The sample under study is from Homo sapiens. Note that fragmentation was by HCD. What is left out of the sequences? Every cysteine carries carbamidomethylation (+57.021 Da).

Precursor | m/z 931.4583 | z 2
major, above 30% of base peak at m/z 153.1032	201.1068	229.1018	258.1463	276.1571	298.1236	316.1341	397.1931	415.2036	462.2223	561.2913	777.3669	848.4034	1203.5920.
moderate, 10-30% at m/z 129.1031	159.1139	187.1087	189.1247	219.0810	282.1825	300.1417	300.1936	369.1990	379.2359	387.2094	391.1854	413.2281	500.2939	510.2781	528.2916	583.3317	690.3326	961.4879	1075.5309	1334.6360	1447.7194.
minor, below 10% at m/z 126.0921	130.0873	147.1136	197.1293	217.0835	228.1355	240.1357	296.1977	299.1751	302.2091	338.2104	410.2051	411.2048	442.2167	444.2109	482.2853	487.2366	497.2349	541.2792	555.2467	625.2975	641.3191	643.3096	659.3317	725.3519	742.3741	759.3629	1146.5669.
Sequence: PMSVLMGANIASEVADEK, probability 99%
Theoretical neutral mass: 1860.8961 Da | Mass error: +3.2 ppm | Backbone bonds with an ion: 16 of 17 | Protein match: Glycerol-3-phosphate dehydrogenase [NAD(+)], cytoplasmic (GPD1, P21695) | Organism: Homo sapiens | Order taken from the database: P1-M2
Ions assigned:
| m/z | ion |
|---|---|
| 129.1031 | y(1)-H2O |
| 130.0873 | y(1)-NH3 |
| 147.1136 | y(1) |
| 159.1139 | internal SV-CO |
| 187.1087 | internal SV |
| 201.1068 | a(2) |
| 217.0835 | internal SE |
| 219.0810 | internal MS |
| 228.1355 | internal NI |
| 229.1018 | b(2) |
| 258.1463 | y(2)-H2O |
| 276.1571 | y(2) |
| 282.1825 | internal SVL-H2O |
| 298.1236 | b(3)-H2O |
| 299.1751 | internal ANI |
| 300.1936 | internal SVL |
| 316.1341 | b(3) |
| 387.2094 | a(4) |
| 391.1854 | y(3) |
| 397.1931 | b(4)-H2O |
| 415.2036 | b(4) |
| 444.2109 | y(4)-H2O |
| 462.2223 | y(4) |
| 500.2939 | a(5) |
| 510.2781 | b(5)-H2O |
| 528.2916 | b(5) |
| 561.2913 | y(5) |
| 641.3191 | b(6)-H2O |
| 659.3317 | b(6) |
| 690.3326 | y(6) |
| 759.3629 | y(7)-H2O |
| 777.3669 | y(7) |
| 848.4034 | y(8) |
| 961.4879 | y(9) |
| 1075.5309 | y(10) |
| 1146.5669 | y(11) |
| 1203.5920 | y(12) |
| 1334.6360 | y(13) |
| 1447.7194 | y(14) |